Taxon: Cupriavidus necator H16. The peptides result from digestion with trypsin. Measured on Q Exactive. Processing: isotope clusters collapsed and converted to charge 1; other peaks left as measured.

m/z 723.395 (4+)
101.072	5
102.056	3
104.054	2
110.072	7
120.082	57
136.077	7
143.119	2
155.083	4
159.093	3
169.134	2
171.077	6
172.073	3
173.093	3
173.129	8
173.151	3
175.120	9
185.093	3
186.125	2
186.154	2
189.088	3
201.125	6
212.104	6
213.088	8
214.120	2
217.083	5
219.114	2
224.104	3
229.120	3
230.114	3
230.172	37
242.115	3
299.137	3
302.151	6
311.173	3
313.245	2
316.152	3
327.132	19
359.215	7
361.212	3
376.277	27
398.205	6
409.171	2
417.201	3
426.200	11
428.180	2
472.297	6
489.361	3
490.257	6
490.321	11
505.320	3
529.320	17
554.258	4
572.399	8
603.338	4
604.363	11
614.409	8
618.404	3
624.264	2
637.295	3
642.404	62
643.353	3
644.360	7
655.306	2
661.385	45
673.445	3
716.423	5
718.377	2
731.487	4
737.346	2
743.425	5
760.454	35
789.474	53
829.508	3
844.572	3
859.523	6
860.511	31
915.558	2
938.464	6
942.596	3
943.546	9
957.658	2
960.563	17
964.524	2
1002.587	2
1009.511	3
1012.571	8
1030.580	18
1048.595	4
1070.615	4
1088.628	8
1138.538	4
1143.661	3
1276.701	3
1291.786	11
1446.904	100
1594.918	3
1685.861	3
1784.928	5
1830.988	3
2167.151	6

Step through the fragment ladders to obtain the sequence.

The 4+ precursor ion, m/z 723.395, has neutral mass 2889.551 Da.

Beginning at water plus a proton (19.018), read the y ions from the C-terminus:
y1 376.277: +357.259 = K(+229.16)
y2 490.321: +114.044 = N
y3 604.363: +114.042 = N
y4 661.385: +57.022 = G
y5 760.454: +99.069 = V
y6 859.523: +99.069 = V
y7 960.563: +101.040 = T
y8 1088.628: +128.065 = Q
Interval from the last y ion to the full peptide (MH+): 1801.93 = a gap (residues unknown)

With a proton (1.007) as the starting point, the b ladder from the N-terminus reads:
b1 359.215: +358.208 = E with the terminal +229.16
b2 472.297: +113.082 = L/I
b3 529.320: +57.023 = G
b4 642.404: +113.084 = L/I
b5 789.474: +147.070 = F
b6 860.511: +71.037 = A
b8 1048.595: +188.084 = a mass that would fit S + T
b10 1276.701: +228.106 = a mass that would fit D + L/I, or E + V, or M + P

Given the precursor mass, the b ion at 1276.701 and the y ion at 1088.628 break bonds that are 526.24 apart: a gap (residues unknown)

The steps fix (tmt)-ELGLFA<gap 188.084><gap 228.106><gap 526.24>QTVVGNNK(tmt), where a mass stands for residues that they leave open. Mass does not tell L from I, so L stands for either.

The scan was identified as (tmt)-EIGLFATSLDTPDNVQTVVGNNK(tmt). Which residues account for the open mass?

TS accounts for the 188.084 gap (calc. 188.080).
LD accounts for the 228.106 gap (calc. 228.111).
TPDNV accounts for the 526.24 gap (calc. 526.239).
The whole peptide comes to 2889.549 Da, against 2889.551 measured.

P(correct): 99%
Assigned peaks: 642.40 [b4], 120.08 [immonium F], 789.47 [b5], 661.39 [y4], 230.17 [intact tag], 760.45 [y5], 860.51 [b6], 376.28 [y1], 327.13 [internal-PDN], 1030.58 [b8-H2O], 529.32 [b3], 960.56 [y7], 490.32 [y2], 426.20 [internal-PDNV], 604.36 [y3], 943.55 [b7-H2O], 173.13 [internal-SL-CO], 1088.63 [y8], 213.09 [internal-PD], 614.41 [a4], 359.22 [b1], 644.36 [y4-NH3], 171.08 [internal-TS-H2O], 201.13 [internal-SL], 212.10 [internal-QT-H2O], 859.52 [y6], 472.30 [b2], 101.07 [immonium Q], 217.08 [internal-DT], 743.43 [y5-NH3], 1784.93 [b15-H2O], 1070.62 [y8-H2O], 554.26 [internal-PDNVQ], 1048.60 [b8], 155.08 [internal-AT-H2O], 189.09 [internal-TS], 1685.86 [b14-H2O], 229.12 [internal-LD], 102.06 [immonium E], 316.15 [internal-SLD], 172.07 [internal-GN], 1276.70 [b10], 230.11 [internal-QT], 173.09 [internal-AT], 185.09 [internal-PD-CO], 1143.66 [b9-H2O], 417.20 [internal-TSLD], 214.12 [internal-NV], 655.31 [internal-PDNVQT], 186.13 [internal-NV-CO], 428.18 [internal-TPDN], 219.11 [internal-FA]